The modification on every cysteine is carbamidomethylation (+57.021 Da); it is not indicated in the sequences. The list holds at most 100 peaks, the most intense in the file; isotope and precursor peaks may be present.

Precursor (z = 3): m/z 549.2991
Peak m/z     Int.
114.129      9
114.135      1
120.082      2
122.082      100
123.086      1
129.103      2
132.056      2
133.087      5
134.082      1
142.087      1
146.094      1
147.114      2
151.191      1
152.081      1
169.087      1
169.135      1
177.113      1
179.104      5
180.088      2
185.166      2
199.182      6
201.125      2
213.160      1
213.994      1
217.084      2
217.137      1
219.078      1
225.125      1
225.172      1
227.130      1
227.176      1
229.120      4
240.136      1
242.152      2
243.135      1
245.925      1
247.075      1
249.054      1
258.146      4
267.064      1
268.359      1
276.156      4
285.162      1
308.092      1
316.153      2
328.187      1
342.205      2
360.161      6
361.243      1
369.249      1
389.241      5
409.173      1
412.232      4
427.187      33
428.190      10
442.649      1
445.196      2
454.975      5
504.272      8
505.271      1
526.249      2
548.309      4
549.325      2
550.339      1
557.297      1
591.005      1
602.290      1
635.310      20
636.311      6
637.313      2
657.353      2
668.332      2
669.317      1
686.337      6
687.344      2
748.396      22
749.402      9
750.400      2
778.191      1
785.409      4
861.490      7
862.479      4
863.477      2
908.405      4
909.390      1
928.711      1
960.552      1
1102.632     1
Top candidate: LQSEVEVLIMDLEK - 99%
Modifications: none
Elemental formula: C72H124N16O25S
Mass error: +6.7 ppm
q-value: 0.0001
Precursor neutral mass: 1644.875 Da
Order taken from the database: L1-Q2, S3-V5
Annotated peaks: y1-H2O = 129.10, y1 = 147.11, b2-NH3 = 225.13, b2 = 242.15, y2-H2O = 258.15, y2 = 276.16, internal-SEV = 316.15, internal-VEV = 328.19, internal-EVL = 342.21, internal-IMD = 360.16, y3 = 389.24, internal-SEVE = 445.20, y4 = 504.27, y4 isotope = 505.27, b5 = 557.30, y5 = 635.31, y5 isotope = 636.31, y5 2nd isotope = 637.31, b6-H2O = 668.33, b6-NH3 = 669.32, b6 = 686.34, b6 isotope = 687.34, y6 = 748.40, y6 isotope = 749.40, y6 2nd isotope = 750.40, b7 = 785.41, y7 = 861.49, y8 = 960.55

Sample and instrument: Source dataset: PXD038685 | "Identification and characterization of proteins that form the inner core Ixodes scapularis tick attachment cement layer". Species listed for the study: Ixodes scapularis and Oryctolagus cuniculus. Conditions of this sample: extract: urea protein extract, trypsin digest. Proteolytic enzyme: trypsin. Data were collected on Q Exactive HF.